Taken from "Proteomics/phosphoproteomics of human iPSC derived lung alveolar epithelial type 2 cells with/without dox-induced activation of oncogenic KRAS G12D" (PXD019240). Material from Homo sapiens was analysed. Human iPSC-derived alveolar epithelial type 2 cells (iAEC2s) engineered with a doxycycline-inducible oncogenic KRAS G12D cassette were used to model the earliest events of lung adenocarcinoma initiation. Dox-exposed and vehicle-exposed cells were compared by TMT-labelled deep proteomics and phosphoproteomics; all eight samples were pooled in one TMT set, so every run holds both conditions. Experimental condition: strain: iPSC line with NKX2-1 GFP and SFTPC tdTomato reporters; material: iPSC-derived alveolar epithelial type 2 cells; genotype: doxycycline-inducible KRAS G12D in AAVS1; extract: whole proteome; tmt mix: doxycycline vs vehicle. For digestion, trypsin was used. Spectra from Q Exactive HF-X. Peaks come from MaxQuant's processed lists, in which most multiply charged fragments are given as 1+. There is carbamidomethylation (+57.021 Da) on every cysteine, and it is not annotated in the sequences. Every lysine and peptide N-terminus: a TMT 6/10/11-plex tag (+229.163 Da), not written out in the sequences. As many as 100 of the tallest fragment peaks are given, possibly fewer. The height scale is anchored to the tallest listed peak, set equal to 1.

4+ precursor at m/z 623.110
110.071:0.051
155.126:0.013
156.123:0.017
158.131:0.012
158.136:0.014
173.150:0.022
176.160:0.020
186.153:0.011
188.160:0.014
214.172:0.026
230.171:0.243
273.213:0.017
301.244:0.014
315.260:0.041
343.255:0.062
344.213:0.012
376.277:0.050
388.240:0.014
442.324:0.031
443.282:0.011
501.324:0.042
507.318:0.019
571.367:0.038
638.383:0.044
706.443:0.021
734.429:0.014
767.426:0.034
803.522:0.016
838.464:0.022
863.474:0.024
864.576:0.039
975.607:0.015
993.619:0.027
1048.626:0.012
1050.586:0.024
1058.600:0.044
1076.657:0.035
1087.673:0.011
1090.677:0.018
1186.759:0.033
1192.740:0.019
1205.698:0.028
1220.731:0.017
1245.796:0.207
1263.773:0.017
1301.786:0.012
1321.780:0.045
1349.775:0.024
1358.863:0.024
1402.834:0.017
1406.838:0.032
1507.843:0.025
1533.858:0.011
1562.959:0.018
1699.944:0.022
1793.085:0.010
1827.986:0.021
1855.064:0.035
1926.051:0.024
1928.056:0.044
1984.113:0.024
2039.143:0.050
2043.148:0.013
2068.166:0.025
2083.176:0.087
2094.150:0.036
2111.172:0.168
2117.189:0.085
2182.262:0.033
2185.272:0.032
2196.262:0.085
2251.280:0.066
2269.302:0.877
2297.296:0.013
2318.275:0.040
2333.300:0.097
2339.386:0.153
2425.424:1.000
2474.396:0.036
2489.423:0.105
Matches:
  IVEYEKEM(ox)EKMK, fairly confident
Molecular formula: C100[13C]16H193N19[15N]4O31S2 | Bonds covered: 11 of 11 | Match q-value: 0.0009 | Protein: ATP synthase peripheral stalk subunit d, mitochondrial (ATP5PD, O75947) | Position in protein: 112-123 | Stretches of unproven order: none
Peak annotations: 230.17 (whole tag) | 315.26 (a1) | 343.26 (b1) | 376.28 (y1) | 442.32 (b2) | 507.32 (y2) | 571.37 (b3) | 734.43 (b4) | 863.47 (b5) | 864.58 (y3) | 975.61 (y4-18) | 993.62 (y4) | 1076.66 (y5-64) | 1192.74 (a6) | 1205.70 (y6-64) | 1220.73 (b6) | 1321.78 (a7) | 1349.78 (b7) | 1562.96 (y7-64) | 1855.06 (y9-64) | 1984.11 (y10-64) | 2083.18 (y11-64) | 2489.42 (p)